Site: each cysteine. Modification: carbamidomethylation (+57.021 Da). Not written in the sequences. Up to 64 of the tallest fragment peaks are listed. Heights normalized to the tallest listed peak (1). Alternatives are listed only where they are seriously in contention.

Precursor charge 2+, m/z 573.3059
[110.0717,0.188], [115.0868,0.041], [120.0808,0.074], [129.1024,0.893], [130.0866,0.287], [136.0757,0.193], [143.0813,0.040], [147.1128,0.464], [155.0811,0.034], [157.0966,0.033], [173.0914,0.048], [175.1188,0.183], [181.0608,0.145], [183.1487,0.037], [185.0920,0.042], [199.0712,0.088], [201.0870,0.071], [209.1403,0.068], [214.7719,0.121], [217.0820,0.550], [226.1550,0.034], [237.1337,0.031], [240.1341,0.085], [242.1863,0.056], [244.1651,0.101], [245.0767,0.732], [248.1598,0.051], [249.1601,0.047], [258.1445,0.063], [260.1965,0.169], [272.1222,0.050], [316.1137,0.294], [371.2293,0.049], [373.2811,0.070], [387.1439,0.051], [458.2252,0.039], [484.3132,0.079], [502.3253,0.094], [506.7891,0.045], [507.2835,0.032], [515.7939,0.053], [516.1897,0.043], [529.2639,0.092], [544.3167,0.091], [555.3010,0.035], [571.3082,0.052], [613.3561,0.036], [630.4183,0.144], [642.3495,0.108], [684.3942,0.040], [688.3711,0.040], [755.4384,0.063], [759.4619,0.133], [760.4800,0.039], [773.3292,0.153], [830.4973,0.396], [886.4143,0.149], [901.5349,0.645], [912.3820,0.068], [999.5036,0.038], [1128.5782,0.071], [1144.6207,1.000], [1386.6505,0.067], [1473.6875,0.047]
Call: DEAAEKEILK - 99%
Modified residues: none; Monoisotopic mass: 1144.5976 Da; Mass error: -0.3 ppm; Bonds covered: 9 of 9; Species: Brachypodium distachyon; Neutral mass: 1144.597 Da
Fragment matches: AA-CO internal = 115.09 | y1-H2O = 129.10 | y1-NH3 = 130.09 | AA internal = 143.08 | y1 = 147.11 | EA-CO internal = 173.09 | EA internal = 201.09 | a2 = 217.08 | EK-H2O internal = 240.13 | y2-H2O = 242.19 | b2 = 245.08 | EK internal = 258.14 | y2 = 260.20 | EAA internal = 272.12 | b3 = 316.11 | y6-H2O++ = 371.23 | y3 = 373.28 | AEKE internal = 458.23 | y4-H2O = 484.31 | y4 = 502.33 | y9-H2O++ = 506.79 | y9-NH3++ = 507.28 | y9++ = 515.79 | b5 = 516.19 | y5 = 630.42 | y6 = 759.46 | b7 = 773.33 | y7 = 830.50 | b8 = 886.41 | y8 = 901.53 | b9 = 999.50

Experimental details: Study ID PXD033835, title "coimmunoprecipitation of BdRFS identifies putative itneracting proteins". Origin (species): Brachypodium distachyon. The sample: material: leaf; health: healthy; extract: co-immunoprecipitation eluate, in-gel trypsin digest. Digestion protease: trypsin. Measured on Q Exactive HF. Fragments with a clear isotope pattern were recalculated as singly charged ions.